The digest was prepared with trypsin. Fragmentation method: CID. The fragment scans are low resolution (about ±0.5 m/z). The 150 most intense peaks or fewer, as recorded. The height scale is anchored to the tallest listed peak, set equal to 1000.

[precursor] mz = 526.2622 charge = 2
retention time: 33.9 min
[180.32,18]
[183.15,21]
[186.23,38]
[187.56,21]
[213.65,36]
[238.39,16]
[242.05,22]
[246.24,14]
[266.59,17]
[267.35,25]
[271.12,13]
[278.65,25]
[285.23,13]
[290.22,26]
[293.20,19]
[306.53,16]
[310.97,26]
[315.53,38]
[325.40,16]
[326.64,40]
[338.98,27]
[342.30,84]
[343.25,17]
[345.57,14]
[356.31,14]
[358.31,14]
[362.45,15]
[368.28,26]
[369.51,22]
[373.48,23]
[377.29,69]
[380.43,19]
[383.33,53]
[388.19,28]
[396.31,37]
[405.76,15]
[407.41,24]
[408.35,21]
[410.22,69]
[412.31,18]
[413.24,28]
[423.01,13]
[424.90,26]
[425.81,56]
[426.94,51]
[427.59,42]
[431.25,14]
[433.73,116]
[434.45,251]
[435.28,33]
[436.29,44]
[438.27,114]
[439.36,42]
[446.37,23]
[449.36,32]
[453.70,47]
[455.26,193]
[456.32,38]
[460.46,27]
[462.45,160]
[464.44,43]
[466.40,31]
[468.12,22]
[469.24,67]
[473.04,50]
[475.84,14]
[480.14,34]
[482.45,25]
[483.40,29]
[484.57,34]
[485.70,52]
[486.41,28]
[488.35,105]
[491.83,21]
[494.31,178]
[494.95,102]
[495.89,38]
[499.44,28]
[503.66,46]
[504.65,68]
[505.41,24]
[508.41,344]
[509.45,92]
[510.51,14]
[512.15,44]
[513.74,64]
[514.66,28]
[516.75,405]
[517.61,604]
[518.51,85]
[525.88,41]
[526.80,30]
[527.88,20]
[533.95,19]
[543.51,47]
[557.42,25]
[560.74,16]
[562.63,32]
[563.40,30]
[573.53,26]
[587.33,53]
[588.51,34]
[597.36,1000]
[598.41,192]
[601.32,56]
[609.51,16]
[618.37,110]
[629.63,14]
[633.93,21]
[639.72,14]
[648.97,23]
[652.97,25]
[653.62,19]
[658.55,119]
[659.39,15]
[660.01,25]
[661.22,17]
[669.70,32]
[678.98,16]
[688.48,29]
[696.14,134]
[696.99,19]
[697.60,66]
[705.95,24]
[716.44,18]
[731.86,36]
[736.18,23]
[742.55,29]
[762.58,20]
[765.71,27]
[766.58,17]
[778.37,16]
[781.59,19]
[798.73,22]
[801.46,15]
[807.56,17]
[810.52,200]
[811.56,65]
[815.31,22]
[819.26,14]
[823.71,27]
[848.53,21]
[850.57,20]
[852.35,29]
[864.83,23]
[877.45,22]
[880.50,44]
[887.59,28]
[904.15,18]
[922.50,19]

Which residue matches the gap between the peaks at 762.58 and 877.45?
The difference is 114.87, which corresponds to aspartate (D), residue mass 115.03.

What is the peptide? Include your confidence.
AGINVYGSDR
Match confidence: near certain

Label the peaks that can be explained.
* 290.22 = y(2)
* 377.29 = y(3)
* 434.45 = y(4)
* 435.28 = y(4) M+1
* 438.27 = b(5)-NH3
* 439.36 = b(5)-NH3 M+1
* 455.26 = b(5)
* 456.32 = b(5) M+1
* 462.45 = y(8)++
* 517.61 = p-H2O++
* 597.36 = y(5)
* 598.41 = y(5) M+1
* 601.32 = b(6)-NH3
* 618.37 = b(6)
* 696.14 = y(6)
* 696.99 = y(6) M+1
* 762.58 = b(8)
* 810.52 = y(7)
* 811.56 = y(7) M+1
* 877.45 = b(9)

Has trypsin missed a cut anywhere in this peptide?
No missed cleavages.